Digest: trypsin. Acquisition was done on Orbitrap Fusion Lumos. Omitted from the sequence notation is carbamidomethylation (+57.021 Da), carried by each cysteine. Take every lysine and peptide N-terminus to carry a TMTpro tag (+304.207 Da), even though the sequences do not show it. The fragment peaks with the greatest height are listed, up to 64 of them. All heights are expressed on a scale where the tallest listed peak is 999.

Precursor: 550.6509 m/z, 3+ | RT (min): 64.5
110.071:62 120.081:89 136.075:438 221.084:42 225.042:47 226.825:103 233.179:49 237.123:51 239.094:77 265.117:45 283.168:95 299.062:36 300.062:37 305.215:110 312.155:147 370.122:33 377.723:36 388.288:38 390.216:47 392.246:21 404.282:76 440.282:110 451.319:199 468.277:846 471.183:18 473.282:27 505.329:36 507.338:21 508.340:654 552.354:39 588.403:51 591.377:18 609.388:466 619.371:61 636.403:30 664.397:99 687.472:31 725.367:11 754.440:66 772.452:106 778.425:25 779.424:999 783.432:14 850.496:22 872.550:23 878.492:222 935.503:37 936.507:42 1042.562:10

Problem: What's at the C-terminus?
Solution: It is lysine (K).

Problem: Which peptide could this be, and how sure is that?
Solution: YPVDVYTGK - high

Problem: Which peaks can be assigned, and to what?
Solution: 779.424 = b4; 468.277 = b1; 508.340 = y2; 609.388 = y3; 136.075 = imm Y; 878.492 = b5; 451.319 = y1; 312.155 = int PVD; 305.215 = whole tag; 440.282 = a1; 772.452 = y4; 664.397 = b3; 754.440 = y4-18; 237.123 = int YT-28; 265.117 = int YT; 377.723 = y4-18^2; 636.403 = a3; 850.496 = a5; 591.377 = y3-18

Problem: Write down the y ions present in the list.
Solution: y1, y2, y3 and y4.

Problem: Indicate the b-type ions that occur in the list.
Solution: b1, b3, b4 and b5.

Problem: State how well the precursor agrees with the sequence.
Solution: Theoretical m/z = 550.6513, thus error = -0.8 ppm.

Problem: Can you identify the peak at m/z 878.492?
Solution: The peak at m/z 878.492 comes from b5, that is, the first 5 residues (YPVDV), charge 1+.